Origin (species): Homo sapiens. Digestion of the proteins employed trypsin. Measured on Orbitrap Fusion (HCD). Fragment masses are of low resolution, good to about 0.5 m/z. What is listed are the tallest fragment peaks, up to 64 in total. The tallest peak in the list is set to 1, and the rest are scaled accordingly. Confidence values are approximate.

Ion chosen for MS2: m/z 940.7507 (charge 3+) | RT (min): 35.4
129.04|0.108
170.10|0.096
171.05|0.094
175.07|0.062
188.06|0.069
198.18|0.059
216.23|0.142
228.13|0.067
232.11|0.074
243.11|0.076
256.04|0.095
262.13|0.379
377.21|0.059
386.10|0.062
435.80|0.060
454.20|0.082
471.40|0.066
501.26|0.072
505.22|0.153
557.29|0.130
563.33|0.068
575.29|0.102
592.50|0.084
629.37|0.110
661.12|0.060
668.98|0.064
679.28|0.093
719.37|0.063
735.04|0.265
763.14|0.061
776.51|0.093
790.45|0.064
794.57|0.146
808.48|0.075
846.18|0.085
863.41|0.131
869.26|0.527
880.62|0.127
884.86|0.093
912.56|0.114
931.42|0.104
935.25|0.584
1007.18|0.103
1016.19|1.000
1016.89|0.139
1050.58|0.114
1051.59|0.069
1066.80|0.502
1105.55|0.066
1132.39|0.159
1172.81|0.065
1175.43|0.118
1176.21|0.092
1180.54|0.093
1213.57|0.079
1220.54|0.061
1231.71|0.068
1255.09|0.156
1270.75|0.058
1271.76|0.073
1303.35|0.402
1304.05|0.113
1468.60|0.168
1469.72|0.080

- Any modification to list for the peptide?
  No, none.

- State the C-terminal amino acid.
  R (arginine).

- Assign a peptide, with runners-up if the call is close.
  QSPGTSMTPSSGSFPSAYDQQSSKDSR
Confidence: firm
Could also be: nothing close

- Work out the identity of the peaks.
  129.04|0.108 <unknown>
170.10|0.096 <unknown>
171.05|0.094 <unknown>
175.07|0.062 <y1>
188.06|0.069 <a2>
198.18|0.059 <b2-H2O>
216.23|0.142 <b2>
228.13|0.067 <unknown>
232.11|0.074 <unknown>
243.11|0.076 <unknown>
256.04|0.095 <unknown>
262.13|0.379 <y2>
377.21|0.059 <y3>
386.10|0.062 <unknown>
435.80|0.060 <unknown>
454.20|0.082 <b5-NH3>
471.40|0.066 <b5>
501.26|0.072 <unknown>
505.22|0.153 <y4>
557.29|0.130 <unknown>
563.33|0.068 <unknown>
575.29|0.102 <y5-NH3>
592.50|0.084 <y5>
629.37|0.110 <unknown>
661.12|0.060 <unknown>
668.98|0.064 <unknown>
679.28|0.093 <y6>
719.37|0.063 <unknown>
735.04|0.265 <y13(2+)>
763.14|0.061 <unknown>
776.51|0.093 <unknown>
790.45|0.064 <unknown>
794.57|0.146 <unknown>
808.48|0.075 <y14(2+)>
846.18|0.085 <unknown>
863.41|0.131 <unknown>
869.26|0.527 <y25(3+) or b9-H2O>
880.62|0.127 <y16(2+)>
884.86|0.093 <unknown>
912.56|0.114 <unknown>
931.42|0.104 <unknown>
935.25|0.584 <unknown>
1007.18|0.103 <y19-H2O(2+) or b20(2+)>
1016.19|1.000 <y19(2+)>
1016.89|0.139 <unknown>
1050.58|0.114 <y9>
1051.59|0.069 <y9 M+1>
1066.80|0.502 <y20(2+)>
1105.55|0.066 <unknown>
1132.39|0.159 <y21(2+)>
1172.81|0.065 <unknown>
1175.43|0.118 <y22(2+)>
1176.21|0.092 <unknown>
1180.54|0.093 <unknown>
1213.57|0.079 <y10>
1220.54|0.061 <unknown>
1231.71|0.068 <unknown>
1255.09|0.156 <unknown>
1270.75|0.058 <unknown>
1271.76|0.073 <unknown>
1303.35|0.402 <y25(2+)>
1304.05|0.113 <unknown>
1468.60|0.168 <y13>
1469.72|0.080 <y13 M+1>

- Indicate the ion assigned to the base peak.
  At m/z 1016.19: y19(2+), corresponding to the last 19 residues (PSSGSFPSAYDQQSSKDSR), charge 2+.

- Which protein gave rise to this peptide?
  Phosphorylase b kinase regulatory subunit alpha, skeletal muscle isoform (PHKA1, P46020), residues 1024 to 1050.

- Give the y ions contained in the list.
  y1, y2, y3, y4, y5, y6, y9, y10, y13, y14, y16, y19, y20, y21, y22 and y25.

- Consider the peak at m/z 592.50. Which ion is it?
  The peak at m/z 592.50 is y5: the last 5 residues (SKDSR), charge 1+.